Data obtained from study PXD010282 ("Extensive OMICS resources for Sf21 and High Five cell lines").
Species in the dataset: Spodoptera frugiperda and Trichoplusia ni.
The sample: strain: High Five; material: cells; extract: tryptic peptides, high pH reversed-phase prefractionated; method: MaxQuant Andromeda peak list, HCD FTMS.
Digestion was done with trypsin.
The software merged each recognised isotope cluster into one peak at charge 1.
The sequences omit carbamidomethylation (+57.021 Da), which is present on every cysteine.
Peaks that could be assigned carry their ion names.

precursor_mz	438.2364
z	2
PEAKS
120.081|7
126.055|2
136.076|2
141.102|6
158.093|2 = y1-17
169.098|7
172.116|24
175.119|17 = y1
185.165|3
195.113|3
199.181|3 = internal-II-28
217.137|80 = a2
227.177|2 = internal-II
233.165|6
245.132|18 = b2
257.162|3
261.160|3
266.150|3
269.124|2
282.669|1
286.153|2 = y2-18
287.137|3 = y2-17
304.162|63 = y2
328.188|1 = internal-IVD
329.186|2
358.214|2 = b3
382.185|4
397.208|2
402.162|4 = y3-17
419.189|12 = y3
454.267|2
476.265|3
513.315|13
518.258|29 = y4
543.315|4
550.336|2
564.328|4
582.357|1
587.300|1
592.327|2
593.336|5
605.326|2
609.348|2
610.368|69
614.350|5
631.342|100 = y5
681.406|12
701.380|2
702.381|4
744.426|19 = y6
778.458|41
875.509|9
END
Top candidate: MIIVDER, confident
Modified residues: none
Calculated mass: 874.4582 Da
Intensity explained: 57%
Bond coverage: 6 of 6
Neutral mass: 874.458 Da